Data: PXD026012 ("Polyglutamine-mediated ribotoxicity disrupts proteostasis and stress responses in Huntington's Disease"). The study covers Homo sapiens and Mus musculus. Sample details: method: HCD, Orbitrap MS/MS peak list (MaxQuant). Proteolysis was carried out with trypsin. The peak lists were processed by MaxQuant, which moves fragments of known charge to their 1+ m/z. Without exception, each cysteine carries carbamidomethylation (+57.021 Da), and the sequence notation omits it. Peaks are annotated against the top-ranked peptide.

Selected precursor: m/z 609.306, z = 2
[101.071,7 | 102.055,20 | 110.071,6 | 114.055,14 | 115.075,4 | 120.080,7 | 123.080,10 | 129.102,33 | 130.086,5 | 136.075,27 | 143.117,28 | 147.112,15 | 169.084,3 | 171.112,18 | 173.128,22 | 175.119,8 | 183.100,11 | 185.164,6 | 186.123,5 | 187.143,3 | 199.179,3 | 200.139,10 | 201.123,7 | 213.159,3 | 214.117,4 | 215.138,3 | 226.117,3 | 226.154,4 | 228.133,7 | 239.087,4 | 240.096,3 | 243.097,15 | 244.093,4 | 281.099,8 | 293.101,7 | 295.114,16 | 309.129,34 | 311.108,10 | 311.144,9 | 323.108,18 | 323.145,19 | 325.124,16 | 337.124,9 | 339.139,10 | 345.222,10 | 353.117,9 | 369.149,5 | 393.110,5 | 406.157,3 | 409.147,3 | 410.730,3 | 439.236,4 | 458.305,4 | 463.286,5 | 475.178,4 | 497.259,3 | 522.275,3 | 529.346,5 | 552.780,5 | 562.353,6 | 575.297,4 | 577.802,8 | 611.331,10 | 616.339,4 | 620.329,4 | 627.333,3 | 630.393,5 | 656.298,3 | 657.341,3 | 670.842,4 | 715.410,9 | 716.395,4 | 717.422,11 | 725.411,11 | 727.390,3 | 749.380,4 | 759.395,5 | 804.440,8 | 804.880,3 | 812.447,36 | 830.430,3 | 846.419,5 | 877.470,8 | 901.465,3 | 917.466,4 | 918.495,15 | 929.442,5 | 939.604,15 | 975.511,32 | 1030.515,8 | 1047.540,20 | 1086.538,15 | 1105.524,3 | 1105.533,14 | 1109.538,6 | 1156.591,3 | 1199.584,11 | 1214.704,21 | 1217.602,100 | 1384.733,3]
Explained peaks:
| m/z | ion |
|---|---|
| 147.112 | y(1) +K |
| 463.286 | y(4) +KST |
| 562.353 | y(5) +V |
| 725.411 | y(6) +Y |
| 812.447 | y(7) +S |
| 975.511 | y(8) +Y |
| 552.780 | y(9)++ +E |
| 114.055 | b(1) +[Acetyl]-A |
| 243.097 | b(2) +E |
| 406.157 | b(3) +Y |
| 129.102 | y(1)-H2O |
| 130.086 | y(1)-NH3 |
| 1086.538 | y(9)-H2O |
| 475.178 | b(4)-H2O |
| 1217.602 | precursor |
| 102.055 | E immonium |
| 136.075 | Y immonium |
Ranked matches:
  [Acetyl]-AEYSYVKSTK (confidence 99%)
PTMs: acetylation on the N-terminus
Monoisotopic mass: 1216.5976 Da
Backbone bonds with an ion: 7 of 9
Observed mass: 1216.597 Da